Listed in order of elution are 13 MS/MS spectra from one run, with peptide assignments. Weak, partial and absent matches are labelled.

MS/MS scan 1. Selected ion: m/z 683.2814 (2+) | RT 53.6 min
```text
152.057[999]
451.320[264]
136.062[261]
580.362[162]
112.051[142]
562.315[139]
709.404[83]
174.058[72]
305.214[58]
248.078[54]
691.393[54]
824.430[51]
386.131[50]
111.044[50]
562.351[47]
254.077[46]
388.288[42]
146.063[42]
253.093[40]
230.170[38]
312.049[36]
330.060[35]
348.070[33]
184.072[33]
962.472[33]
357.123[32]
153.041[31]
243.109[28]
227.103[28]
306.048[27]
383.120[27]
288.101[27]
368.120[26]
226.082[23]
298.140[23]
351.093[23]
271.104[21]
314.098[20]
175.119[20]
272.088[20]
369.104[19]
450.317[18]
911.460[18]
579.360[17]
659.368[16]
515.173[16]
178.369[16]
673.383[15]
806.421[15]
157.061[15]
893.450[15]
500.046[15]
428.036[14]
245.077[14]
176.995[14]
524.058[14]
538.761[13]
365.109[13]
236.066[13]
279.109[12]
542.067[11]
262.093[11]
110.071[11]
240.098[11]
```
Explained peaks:
| m/z | ion |
|---|---|
| 146.063 | a1 |
| 174.058 | b1 |
| 288.101 | b2 |
| 305.214 | cleaved tag |
| 357.123 | b3-H3PO4 |
| 451.320 | y1 |
| 562.351 | y2-H2O |
| 580.362 | y2 |
| 691.393 | y3-H2O |
| 709.404 | y3 |
| 806.421 | y4-H2O |
| 824.430 | y4 |
| 893.450 | y5-H2O |
| 911.460 | y5 |
Potential peptides:
#1 (+42.01)-MNS(+79.97)SDEEK(+304.21) [strong, 90%]
#2 (+42.01)-MNSS(+79.97)DEEK(+304.21) [very weak, 5%]
Positional isomers that this scan does not fully resolve.

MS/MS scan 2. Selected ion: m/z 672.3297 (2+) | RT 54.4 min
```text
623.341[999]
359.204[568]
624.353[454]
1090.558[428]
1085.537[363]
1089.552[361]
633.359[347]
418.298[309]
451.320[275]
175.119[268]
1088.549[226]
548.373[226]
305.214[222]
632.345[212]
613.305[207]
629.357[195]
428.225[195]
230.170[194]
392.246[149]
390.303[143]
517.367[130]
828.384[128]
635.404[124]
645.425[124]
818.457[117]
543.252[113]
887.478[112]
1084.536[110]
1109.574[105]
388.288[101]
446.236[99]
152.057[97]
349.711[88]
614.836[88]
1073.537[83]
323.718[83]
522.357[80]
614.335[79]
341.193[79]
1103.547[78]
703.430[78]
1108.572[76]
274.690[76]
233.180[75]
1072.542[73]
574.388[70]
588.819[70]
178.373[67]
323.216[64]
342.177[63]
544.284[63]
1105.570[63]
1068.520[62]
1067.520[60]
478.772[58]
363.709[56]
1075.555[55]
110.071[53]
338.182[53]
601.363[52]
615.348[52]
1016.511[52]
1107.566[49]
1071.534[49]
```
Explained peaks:
| m/z | ion |
|---|---|
| 175.119 | y1 |
| 305.214 | cleaved tag |
| 341.193 | y3-H2O |
| 342.177 | y3-NH3 |
| 359.204 | y3 |
| 390.303 | a1 |
| 418.298 | b1 |
| 428.225 | y4-H3PO4 |
| 517.367 | b2 |
| 543.252 | y5-H3PO4 |
| 574.388 | b3 |
| 623.341 | precursor-H3PO4++ |
| 703.430 | b4 |
| 818.457 | b5 |
| 828.384 | y8-H3PO4 |
| 887.478 | b6-H3PO4 |
Potential peptides:
#1 (+304.21)-IVGEDS(+79.97)PSR [very strong, 99%]

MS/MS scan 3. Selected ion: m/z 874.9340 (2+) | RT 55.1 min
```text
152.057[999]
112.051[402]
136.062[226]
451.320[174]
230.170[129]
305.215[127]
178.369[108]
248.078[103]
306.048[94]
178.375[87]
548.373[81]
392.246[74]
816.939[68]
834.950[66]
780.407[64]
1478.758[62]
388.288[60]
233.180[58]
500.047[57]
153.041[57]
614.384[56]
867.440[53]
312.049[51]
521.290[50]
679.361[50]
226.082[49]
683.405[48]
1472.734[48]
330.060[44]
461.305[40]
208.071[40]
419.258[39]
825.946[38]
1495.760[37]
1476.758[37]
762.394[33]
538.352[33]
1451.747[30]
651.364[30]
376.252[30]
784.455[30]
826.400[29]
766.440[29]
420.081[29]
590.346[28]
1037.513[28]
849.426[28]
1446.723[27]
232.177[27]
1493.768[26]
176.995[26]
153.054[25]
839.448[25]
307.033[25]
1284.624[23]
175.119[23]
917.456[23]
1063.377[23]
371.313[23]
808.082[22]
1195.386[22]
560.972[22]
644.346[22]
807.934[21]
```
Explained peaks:
| m/z | ion |
|---|---|
| 305.215 | cleaved tag |
| 392.246 | b1 |
| 451.320 | y1 |
| 521.290 | b2 |
| 614.384 | y2 |
| 651.364 | a4 |
| 679.361 | b4 |
| 683.405 | y3-H3PO4 |
| 762.394 | b5-H2O |
| 780.407 | b5 |
| 784.455 | y4-H3PO4 |
| 825.946 | precursor-H3PO4++ |
| 839.448 | a6 |
| 849.426 | b6-H2O |
| 867.440 | b6 |
| 1037.513 | b8-H3PO4 |
Potential peptides:
#1 (+304.21)-SEGTTSTS(+79.97)YK(+304.21) [strong, 90%]
#2 (+304.21)-SEGTTST(+79.97)SYK(+304.21) [very weak, 5%]
Positional isomers that this scan does not fully resolve.

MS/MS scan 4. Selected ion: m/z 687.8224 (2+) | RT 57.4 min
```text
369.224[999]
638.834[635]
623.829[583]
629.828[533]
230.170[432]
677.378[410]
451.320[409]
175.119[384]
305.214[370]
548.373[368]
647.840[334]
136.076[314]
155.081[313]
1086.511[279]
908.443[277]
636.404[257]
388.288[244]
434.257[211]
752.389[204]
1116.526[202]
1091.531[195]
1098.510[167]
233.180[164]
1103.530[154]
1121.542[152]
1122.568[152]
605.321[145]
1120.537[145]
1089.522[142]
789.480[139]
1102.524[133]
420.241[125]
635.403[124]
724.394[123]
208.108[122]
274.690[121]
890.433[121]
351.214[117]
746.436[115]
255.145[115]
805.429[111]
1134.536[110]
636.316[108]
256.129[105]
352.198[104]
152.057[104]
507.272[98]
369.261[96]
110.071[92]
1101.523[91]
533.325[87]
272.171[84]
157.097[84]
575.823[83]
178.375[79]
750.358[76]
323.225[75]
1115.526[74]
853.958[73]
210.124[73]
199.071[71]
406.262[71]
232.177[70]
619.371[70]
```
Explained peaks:
| m/z | ion |
|---|---|
| 175.119 | y1 |
| 255.145 | y2-NH3 |
| 272.171 | y2 |
| 305.214 | cleaved tag |
| 351.214 | y3-H2O |
| 352.198 | y3-NH3 |
| 369.224 | y3 |
| 406.262 | a1 |
| 434.257 | b1 |
| 605.321 | b3 |
| 638.834 | precursor-H3PO4++ |
| 724.394 | a4 |
| 752.389 | b4 |
| 908.443 | b6-H3PO4 |
Potential peptides:
#1 (+304.21)-ENGFSS(+79.97)PPR [strong, 90%]
#2 (+304.21)-ENGFS(+79.97)SPPR [very weak, 10%]
Positional isomers that this scan does not fully resolve.

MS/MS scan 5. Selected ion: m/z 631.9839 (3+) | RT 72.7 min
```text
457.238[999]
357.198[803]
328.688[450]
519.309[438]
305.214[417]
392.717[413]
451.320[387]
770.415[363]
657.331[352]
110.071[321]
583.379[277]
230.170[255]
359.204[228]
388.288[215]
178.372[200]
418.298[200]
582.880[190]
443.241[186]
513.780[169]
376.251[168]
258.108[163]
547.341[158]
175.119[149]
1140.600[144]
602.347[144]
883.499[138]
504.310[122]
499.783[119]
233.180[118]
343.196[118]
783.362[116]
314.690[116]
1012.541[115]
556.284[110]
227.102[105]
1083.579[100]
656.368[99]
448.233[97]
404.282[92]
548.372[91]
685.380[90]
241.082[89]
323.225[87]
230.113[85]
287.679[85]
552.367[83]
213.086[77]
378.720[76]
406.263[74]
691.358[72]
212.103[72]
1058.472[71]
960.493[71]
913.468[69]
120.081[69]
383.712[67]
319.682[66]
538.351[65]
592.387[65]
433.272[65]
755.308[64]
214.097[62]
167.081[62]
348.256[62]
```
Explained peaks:
| m/z | ion |
|---|---|
| 110.071 | imm. H |
| 175.119 | y1 |
| 212.103 | int. TQ-H2O |
| 230.113 | int. TQ |
| 258.108 | int. GAE |
| 305.214 | cleaved tag |
| 319.682 | b3-H2O++ |
| 328.688 | b3++ |
| 343.196 | int. ITQ |
| 357.198 | b4++ |
| 359.204 | y3 |
| 383.712 | b5-H2O++ |
| 392.717 | b5++ |
| 404.282 | b1 |
| 448.233 | b6-H2O++ |
| 457.238 | b6++ |
| 513.780 | b7++ |
| 519.309 | b2 |
| 556.284 | y5-H3PO4 |
| 656.368 | b3 |
| 657.331 | y6-H3PO4 |
| 755.308 | y6 |
| 770.415 | y7-H3PO4 |
| 883.499 | y8-H3PO4 |
| 913.468 | b6 |
| 1012.541 | y9-H3PO4 |
| 1083.579 | y10-H3PO4 |
| 1140.600 | y11-H3PO4 |
Potential peptides:
#1 (+304.21)-VDHGAEIITQS(+79.97)PSR [strong, 95%]

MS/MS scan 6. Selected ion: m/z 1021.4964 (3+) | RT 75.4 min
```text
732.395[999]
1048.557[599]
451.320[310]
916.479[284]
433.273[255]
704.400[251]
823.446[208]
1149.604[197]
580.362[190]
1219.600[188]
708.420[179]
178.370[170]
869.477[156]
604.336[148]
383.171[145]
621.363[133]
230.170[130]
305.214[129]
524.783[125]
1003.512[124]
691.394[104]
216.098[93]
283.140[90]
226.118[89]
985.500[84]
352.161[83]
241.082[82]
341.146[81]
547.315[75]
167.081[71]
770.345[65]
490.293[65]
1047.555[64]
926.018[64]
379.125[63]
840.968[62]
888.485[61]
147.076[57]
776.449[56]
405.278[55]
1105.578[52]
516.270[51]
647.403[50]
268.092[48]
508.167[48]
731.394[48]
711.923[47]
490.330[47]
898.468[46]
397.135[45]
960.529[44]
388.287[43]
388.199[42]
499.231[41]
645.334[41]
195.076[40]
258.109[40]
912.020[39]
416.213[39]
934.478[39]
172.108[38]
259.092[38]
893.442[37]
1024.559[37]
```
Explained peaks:
| m/z | ion |
|---|---|
| 216.098 | int. QS |
| 226.118 | int. QP |
| 258.109 | int. QE |
| 283.140 | int. GQP |
| 305.214 | cleaved tag |
| 341.146 | int. PQD |
| 405.278 | a1 |
| 416.213 | int. SQVT |
| 433.273 | b1 |
| 451.320 | y1 |
| 490.293 | b2 |
| 516.270 | y6-NH3++ |
| 524.783 | y6++ |
| 547.315 | b3 |
| 580.362 | y2 |
| 604.336 | b4 |
| 691.394 | y3-NH3 |
| 704.400 | a5 |
| 708.420 | y3 |
| 732.395 | b5 |
| 823.446 | y4 |
| 888.485 | a7 |
| 898.468 | b7-H2O |
| 916.479 | b7 |
| 934.478 | y5-NH3 |
| 985.500 | b8-H2O |
| 1003.512 | b8 |
| 1048.557 | y6 |
| 1149.604 | y7 |
| 1219.600 | b10-H3PO4 |
Potential peptides:
#1 (+304.21)-QGGGQPSSFS(+79.97)PGQSQVTPQDQEK(+304.21) [strong, 90%]
#2 (+304.21)-QGGGQPSSFSPGQS(+79.97)QVTPQDQEK(+304.21) [very weak, 5%]
Positional isomers that this scan does not fully resolve.

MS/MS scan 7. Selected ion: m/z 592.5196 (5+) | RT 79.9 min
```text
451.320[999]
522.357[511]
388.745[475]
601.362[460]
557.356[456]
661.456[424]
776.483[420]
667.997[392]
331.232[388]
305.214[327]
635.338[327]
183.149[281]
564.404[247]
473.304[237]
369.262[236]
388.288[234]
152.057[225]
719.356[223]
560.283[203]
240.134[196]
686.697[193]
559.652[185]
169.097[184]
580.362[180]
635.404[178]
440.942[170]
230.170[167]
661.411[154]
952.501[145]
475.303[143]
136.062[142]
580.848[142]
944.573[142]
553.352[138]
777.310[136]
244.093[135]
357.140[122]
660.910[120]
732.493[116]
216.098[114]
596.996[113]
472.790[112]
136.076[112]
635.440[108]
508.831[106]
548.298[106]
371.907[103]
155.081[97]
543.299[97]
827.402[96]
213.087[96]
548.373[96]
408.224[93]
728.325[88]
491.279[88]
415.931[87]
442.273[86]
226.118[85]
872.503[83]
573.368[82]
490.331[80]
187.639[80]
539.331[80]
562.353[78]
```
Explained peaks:
| m/z | ion |
|---|---|
| 226.118 | int. PGA |
| 240.134 | int. AAP |
| 305.214 | cleaved tag |
| 331.232 | y3++ |
| 451.320 | y1 |
| 548.298 | b8+++ |
| 553.352 | b4++ |
| 564.404 | y2 |
| 661.456 | y3 |
| 667.997 | b11+++ |
| 719.356 | b13+++ |
| 732.493 | y4 |
| 952.501 | b11-H3PO4++ |
Potential peptides:
#1 (+304.21)-RK(+304.21)PDQT(+79.97)LDEDDPGAAPLK(+304.21) [strong, 90%]

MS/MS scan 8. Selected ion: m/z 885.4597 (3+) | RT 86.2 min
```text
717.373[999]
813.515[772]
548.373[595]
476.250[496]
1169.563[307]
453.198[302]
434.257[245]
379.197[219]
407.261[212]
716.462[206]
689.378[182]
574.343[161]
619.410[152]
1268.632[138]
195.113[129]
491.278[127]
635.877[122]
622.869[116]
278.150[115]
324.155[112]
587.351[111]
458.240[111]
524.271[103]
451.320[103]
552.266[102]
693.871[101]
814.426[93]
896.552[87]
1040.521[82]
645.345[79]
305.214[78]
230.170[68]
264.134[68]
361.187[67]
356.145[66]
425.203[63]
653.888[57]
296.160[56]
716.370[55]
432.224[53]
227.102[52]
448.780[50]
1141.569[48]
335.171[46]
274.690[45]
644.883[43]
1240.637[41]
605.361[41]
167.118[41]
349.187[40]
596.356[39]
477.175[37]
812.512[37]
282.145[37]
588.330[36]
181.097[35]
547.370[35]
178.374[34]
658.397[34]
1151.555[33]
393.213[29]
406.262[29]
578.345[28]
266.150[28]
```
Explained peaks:
| m/z | ion |
|---|---|
| 167.118 | int. PP-CO |
| 195.113 | int. PP |
| 227.102 | int. PE |
| 266.150 | int. PPA |
| 274.690 | y2++ |
| 278.150 | int. PPT-H2O |
| 296.160 | int. PPT |
| 305.214 | cleaved tag |
| 324.155 | int. PEP |
| 356.145 | int. PEE |
| 393.213 | int. PPPT |
| 406.262 | a1 |
| 407.261 | y5++ |
| 434.257 | b1 |
| 448.780 | y6-H3PO4++ |
| 451.320 | y1 |
| 453.198 | int. EPPE |
| 477.175 | int. PPTT(+79.97) |
| 491.278 | b2 |
| 548.373 | y2 |
| 552.266 | int. PPEEV |
| 588.330 | b3 |
| 596.356 | y9-H3PO4++ |
| 619.410 | y3 |
| 644.883 | y10-H3PO4++ |
| 645.345 | y9++ |
| 689.378 | a4 |
| 693.871 | y10++ |
| 716.462 | y4 |
| 717.373 | b4 |
| 813.515 | y5 |
| 814.426 | b5 |
| 896.552 | y6-H3PO4 |
| 1040.521 | b7 |
| 1141.569 | a8 |
| 1151.555 | b8-H2O |
| 1169.563 | b8 |
| 1240.637 | a9 |
| 1268.632 | b9 |
Potential peptides:
#1 (+304.21)-EGPEPPEEVPPPTT(+79.97)PPAPK(+304.21) [very strong, 98%]

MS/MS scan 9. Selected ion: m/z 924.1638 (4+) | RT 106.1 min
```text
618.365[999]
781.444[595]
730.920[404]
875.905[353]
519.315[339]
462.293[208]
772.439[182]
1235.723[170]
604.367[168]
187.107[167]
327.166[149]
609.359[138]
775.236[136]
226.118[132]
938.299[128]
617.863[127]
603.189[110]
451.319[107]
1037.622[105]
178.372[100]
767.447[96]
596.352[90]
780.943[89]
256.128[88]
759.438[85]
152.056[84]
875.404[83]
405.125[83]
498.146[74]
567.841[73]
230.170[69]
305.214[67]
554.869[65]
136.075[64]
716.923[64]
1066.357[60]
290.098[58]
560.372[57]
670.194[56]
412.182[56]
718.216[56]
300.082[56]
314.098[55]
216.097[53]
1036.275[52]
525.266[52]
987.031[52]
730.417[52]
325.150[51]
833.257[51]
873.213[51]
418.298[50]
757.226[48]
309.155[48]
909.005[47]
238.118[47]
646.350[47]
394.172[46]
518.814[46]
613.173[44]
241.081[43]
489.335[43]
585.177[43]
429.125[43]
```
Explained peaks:
| m/z | ion |
|---|---|
| 136.075 | imm. Y |
| 216.097 | int. SQ |
| 226.118 | int. PQ |
| 238.118 | int. TPG-H2O |
| 256.128 | int. TPG |
| 290.098 | y3-H3PO4 |
| 305.214 | cleaved tag |
| 309.155 | int. TPQ-H2O |
| 327.166 | int. TPQ |
| 405.125 | y4-H3PO4 |
| 462.293 | b3++ |
| 519.315 | b4++ |
| 525.266 | int. PTPQT |
| 567.841 | b5++ |
| 609.359 | b6-H2O++ |
| 618.365 | b6++ |
| 730.920 | b8++ |
| 772.439 | b9-H2O++ |
| 781.444 | b9++ |
| 873.213 | y8-H3PO4 |
| 909.005 | b12++ |
| 987.031 | b14-H2O++ |
| 1036.275 | y9-H3PO4 |
| 1037.622 | b4 |
| 1235.723 | b6 |
Potential peptides:
#1 (+304.21)-K(+304.21)ADNPTPQTPGTSSLSQLGAYGDS(+79.97)EDS(+79.97)DS [very weak, 20%]
#2 (+304.21)-K(+304.21)ADNPTPQTPGTS(+79.97)SLSQLGAYGDSEDS(+79.97)DS [very weak, 15%]
#3 (+304.21)-K(+304.21)ADNPTPQTPGTSS(+79.97)LSQLGAYGDSEDS(+79.97)DS [very weak, 10%]
#4 (+304.21)-K(+304.21)ADNPTPQT(+79.97)PGTSSLSQLGAYGDSEDS(+79.97)DS [very weak, 5%]
Positional isomers that this scan does not fully resolve.

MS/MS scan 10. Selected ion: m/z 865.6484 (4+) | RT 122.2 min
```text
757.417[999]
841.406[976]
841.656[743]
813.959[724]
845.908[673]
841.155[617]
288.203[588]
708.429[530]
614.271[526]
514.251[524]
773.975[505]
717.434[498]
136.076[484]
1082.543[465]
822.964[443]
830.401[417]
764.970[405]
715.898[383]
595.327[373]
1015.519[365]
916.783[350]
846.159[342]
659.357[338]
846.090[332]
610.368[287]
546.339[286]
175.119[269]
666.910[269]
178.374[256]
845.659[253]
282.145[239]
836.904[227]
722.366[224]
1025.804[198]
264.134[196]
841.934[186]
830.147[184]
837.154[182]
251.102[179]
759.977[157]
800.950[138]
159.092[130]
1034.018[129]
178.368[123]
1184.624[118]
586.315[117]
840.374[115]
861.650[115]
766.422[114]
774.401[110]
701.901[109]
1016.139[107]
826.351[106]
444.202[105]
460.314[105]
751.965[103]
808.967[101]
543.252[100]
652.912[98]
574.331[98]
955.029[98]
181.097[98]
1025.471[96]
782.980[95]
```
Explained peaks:
| m/z | ion |
|---|---|
| 159.092 | imm. W |
| 175.119 | y1 |
| 288.203 | y2 |
| 444.202 | b3 |
| 586.315 | y9++ |
| 614.271 | b5-H3PO4 |
| 826.351 | b7-H3PO4 |
| 840.374 | b15-H3PO4++ |
| 841.155 | precursor-H3PO4++++ |
| 841.406 | precursor-H3PO4++++ iso1 |
| 841.656 | precursor-H3PO4++++ iso2 |
| 841.934 | y13++ |
| 846.090 | y21+++ |
| 916.783 | y23+++ |
| 1015.519 | y8 |
| 1034.018 | y17++ |
| 1082.543 | y18++ |
Potential peptides:
#1 (+42.01)-MNRTS(+79.97)PDSERPPASEPVWERPWSVEEIR [moderate, 75%]
#2 (+42.01)-MNRT(+79.97)SPDSERPPASEPVWERPWSVEEIR [very weak, 10%]
Positional isomers that this scan does not fully resolve.

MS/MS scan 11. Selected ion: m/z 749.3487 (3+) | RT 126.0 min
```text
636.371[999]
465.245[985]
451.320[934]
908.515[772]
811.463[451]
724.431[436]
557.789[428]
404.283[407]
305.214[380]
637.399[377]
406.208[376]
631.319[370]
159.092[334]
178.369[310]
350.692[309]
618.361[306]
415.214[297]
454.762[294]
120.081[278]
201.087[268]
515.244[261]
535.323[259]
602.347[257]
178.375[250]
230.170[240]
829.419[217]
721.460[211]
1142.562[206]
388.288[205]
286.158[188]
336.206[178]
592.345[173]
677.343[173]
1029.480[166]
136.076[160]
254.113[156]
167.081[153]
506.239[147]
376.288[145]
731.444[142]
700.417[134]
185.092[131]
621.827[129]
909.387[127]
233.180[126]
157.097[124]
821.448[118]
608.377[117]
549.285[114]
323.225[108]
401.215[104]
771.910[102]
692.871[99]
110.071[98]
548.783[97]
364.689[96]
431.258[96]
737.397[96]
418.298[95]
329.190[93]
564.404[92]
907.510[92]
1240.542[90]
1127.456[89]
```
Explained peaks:
| m/z | ion |
|---|---|
| 159.092 | imm. W |
| 305.214 | cleaved tag |
| 451.320 | y1 |
| 454.762 | y5++ |
| 465.245 | b1 |
| 631.319 | b3-H3PO4 |
| 637.399 | y2 |
| 724.431 | y3 |
| 811.463 | y4 |
| 829.419 | b5-H3PO4 |
| 908.515 | y5 |
| 909.387 | b5-H2O |
| 1127.456 | b7-H3PO4 |
| 1240.542 | b8-H3PO4 |
Potential peptides:
#1 (+304.21)-C(+57.02)PS(+79.97)PTMS(+79.97)LPSSWK(+304.21) [very strong, 98%]

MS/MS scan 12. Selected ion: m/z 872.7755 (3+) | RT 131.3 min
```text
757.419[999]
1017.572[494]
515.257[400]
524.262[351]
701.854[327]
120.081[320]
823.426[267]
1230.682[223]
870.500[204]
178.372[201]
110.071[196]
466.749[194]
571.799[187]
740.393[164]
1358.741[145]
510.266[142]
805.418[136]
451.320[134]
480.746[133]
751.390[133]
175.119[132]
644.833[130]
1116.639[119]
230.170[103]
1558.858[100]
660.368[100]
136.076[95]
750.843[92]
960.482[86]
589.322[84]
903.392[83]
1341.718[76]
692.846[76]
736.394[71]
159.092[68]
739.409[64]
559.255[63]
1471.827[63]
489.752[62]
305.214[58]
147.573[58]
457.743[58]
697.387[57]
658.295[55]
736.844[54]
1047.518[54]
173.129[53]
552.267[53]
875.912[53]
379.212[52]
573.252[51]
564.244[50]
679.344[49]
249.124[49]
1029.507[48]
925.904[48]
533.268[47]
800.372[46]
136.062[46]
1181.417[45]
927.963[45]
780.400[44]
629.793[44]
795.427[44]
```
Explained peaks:
| m/z | ion |
|---|---|
| 110.071 | imm. H |
| 120.081 | imm. F |
| 175.119 | y1 |
| 305.214 | cleaved tag |
| 379.212 | y7++ |
| 480.746 | b6-H3PO4++ |
| 524.262 | b7-H3PO4++ |
| 564.244 | b7-H2O++ |
| 573.252 | b7++ |
| 589.322 | b3-H3PO4 |
| 629.793 | b8++ |
| 644.833 | b9-H3PO4++ |
| 660.368 | y6 |
| 701.854 | b10-H3PO4++ |
| 736.394 | b4-H3PO4 |
| 739.409 | y7-H2O |
| 740.393 | y7-NH3 |
| 750.843 | b10++ |
| 751.390 | b11-H3PO4++ |
| 757.419 | y7 |
| 800.372 | b11++ |
| 823.426 | b5-H3PO4 |
| 870.500 | y8 |
| 903.392 | b5-H2O |
| 960.482 | b6-H3PO4 |
| 1017.572 | y9 |
| 1047.518 | b7-H3PO4 |
| 1116.639 | y10 |
| 1230.682 | y11 |
| 1341.718 | y12-NH3 |
| 1358.741 | y12 |
| 1471.827 | y13 |
| 1558.858 | y14 |
Potential peptides:
#1 (+304.21)-S(+79.97)QSFSHSIQNVFLPPSSITR [strong, 85%]
#2 (+304.21)-SQS(+79.97)FSHSIQNVFLPPSSITR [very weak, 10%]
Positional isomers that this scan does not fully resolve.

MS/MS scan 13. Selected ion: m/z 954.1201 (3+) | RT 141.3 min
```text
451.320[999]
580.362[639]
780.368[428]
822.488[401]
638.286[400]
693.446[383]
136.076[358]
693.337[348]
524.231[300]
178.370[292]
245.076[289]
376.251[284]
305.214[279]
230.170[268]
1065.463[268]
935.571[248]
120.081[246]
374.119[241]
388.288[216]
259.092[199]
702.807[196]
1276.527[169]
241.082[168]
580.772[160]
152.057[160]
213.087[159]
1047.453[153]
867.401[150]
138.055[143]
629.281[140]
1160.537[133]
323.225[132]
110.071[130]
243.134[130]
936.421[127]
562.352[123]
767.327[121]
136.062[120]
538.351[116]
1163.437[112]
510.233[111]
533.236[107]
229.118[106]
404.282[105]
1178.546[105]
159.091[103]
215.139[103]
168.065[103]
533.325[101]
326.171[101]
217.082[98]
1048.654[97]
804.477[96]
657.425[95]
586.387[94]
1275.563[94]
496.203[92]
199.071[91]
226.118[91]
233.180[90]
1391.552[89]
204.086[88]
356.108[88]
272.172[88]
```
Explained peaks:
| m/z | ion |
|---|---|
| 136.076 | imm. Y |
| 215.139 | int. EL-CO |
| 217.082 | int. DE-CO |
| 229.118 | int. LD |
| 241.082 | int. EE-H2O |
| 243.134 | int. EL |
| 245.076 | int. DE |
| 259.092 | int. EE |
| 305.214 | cleaved tag |
| 356.108 | int. DEE-H2O |
| 374.119 | int. DEE |
| 376.251 | b1 |
| 451.320 | y1 |
| 562.352 | y2-H2O |
| 580.362 | y2 |
| 693.337 | b4 |
| 693.446 | y3 |
| 780.368 | b5 |
| 804.477 | y4-H2O |
| 822.488 | y4 |
| 867.401 | b6 |
| 935.571 | y5 |
| 936.421 | b7-H3PO4 |
| 1048.654 | y6 |
| 1065.463 | b8-H3PO4 |
| 1163.437 | b8 |
| 1178.546 | b9-H3PO4 |
| 1276.527 | b9 |
| 1391.552 | b10 |
Potential peptides:
#1 (+304.21)-ASDDSSS(+79.97)ELDEEYLIELEK(+304.21) [strong, 95%]

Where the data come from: Taxonomy: Mus musculus. Pancreas ground under liquid nitrogen, lysed with SDC, S-trap tryptic digestion, TMTpro 16-plex labelling, Fe-NTA phosphopeptide enrichment, nanoLC Orbitrap Fusion Lumos with FAIMS, DDA hrMS2. Digestion of the proteins employed trypsin. Instrument: Orbitrap Fusion Lumos, HCD.